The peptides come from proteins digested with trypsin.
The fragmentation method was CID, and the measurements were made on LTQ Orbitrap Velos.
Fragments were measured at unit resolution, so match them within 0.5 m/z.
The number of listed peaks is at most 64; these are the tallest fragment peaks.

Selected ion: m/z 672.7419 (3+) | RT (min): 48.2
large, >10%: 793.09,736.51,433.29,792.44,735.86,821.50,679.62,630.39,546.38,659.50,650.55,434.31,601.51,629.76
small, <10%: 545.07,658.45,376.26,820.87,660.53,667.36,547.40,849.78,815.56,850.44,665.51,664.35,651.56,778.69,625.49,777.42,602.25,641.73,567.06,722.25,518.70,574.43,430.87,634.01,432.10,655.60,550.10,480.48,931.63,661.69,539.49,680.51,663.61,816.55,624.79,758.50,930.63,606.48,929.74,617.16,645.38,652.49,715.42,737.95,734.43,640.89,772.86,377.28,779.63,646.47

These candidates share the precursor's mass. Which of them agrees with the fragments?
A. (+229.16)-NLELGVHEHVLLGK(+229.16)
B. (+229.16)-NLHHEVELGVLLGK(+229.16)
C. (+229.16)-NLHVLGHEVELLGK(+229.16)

B - (+229.16)-NLHHEVELGVLLGK(+229.16).

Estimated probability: 0.99
Peak labels:
376.26 y1
377.28 y1 isotope
433.29 y2
434.31 y2 isotope
545.07 b7^2
546.38 y3
547.40 y3 isotope
601.51 b8^2
629.76 b9^2
659.50 y4
660.53 y4 isotope
679.62 b10^2
735.86 b11^2
758.50 y5
792.44 b12^2
815.56 y6
816.55 y6 isotope